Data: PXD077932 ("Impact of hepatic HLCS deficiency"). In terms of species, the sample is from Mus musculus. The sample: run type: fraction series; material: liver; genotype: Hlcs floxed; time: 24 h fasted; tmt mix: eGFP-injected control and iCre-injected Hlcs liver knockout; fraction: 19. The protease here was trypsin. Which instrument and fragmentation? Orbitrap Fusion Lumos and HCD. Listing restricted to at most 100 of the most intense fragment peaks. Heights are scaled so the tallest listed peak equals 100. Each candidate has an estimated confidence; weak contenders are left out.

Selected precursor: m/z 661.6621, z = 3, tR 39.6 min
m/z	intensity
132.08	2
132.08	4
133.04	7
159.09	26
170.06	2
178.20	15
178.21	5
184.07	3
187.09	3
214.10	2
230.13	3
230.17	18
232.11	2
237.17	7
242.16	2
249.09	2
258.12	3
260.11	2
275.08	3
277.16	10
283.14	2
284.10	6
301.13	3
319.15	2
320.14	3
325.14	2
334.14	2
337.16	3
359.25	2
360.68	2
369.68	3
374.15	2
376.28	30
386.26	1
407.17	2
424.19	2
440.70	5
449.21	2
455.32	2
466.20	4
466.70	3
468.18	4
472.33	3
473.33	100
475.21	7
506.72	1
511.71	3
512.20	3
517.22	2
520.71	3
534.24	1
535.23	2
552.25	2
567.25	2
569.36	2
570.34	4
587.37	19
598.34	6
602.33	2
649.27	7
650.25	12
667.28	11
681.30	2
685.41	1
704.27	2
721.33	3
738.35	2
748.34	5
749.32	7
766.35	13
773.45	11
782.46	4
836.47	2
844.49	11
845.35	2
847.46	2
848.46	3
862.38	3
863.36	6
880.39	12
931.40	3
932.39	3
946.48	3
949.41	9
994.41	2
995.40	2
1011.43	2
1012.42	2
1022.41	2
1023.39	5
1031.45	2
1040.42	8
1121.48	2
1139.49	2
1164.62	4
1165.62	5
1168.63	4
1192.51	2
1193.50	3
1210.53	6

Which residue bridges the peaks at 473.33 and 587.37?
The gap equals 114.04 and corresponds to asparagine (N), which has a residue mass of 114.04.

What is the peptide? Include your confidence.
QAHSQDVNC(+57.02)VAWNPK(+229.16) (prob. 0.99)

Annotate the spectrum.
m/z 133.04: immonium C(cam)
m/z 159.09: immonium W
m/z 230.13: int AW-CO
m/z 230.17: cleaved tag
m/z 232.11: int C(+57.02)V-CO
m/z 237.17: y2++
m/z 258.12: int AW
m/z 260.11: int C(+57.02)V
m/z 275.08: int NC(+57.02)
m/z 301.13: int WN
m/z 319.15: b3-H2O+
m/z 320.14: b3-NH3+
m/z 325.14: b6-H2O++
m/z 334.14: b6++
m/z 337.16: b3+
m/z 359.25: y1-NH3+
m/z 374.15: int VNC(+57.02)
m/z 376.28: y1+
m/z 407.17: b4-NH3+
m/z 424.19: b4+
m/z 440.70: b8++
m/z 455.32: y2-H2O+
m/z 468.18: int HSQD
m/z 473.33: y2+
m/z 511.71: b9-H2O++
m/z 512.20: b9-NH3++
m/z 520.71: b9++
m/z 534.24: b5-H2O+
m/z 535.23: b5-NH3+
m/z 552.25: b5+
m/z 569.36: y3-H2O+
m/z 570.34: y3-NH3+
m/z 587.37: y3+
m/z 649.27: b6-H2O+
m/z 650.25: b6-NH3+
m/z 667.28: b6+
m/z 738.35: a7+
m/z 748.34: b7-H2O+
m/z 749.32: b7-NH3+
m/z 766.35: b7+
m/z 773.45: y4+
m/z 844.49: y5+
m/z 862.38: b8-H2O+
m/z 863.36: b8-NH3+
m/z 880.39: b8+
m/z 1012.42: a9+
m/z 1022.41: b9-H2O+
m/z 1023.39: b9-NH3+
m/z 1040.42: b9+
m/z 1121.48: b10-H2O+
m/z 1139.49: b10+
m/z 1192.51: b11-H2O+
m/z 1193.50: b11-NH3+
m/z 1210.53: b11+

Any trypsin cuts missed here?
There are none.

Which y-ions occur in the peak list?
y1, y2, y3, y4 and y5.

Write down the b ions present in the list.
b3, b4, b5, b6, b7, b8, b9, b10 and b11.

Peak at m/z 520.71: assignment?
Peak m/z 520.71 -> b9++: the first 9 residues (QAHSQDVNC), charge 2+.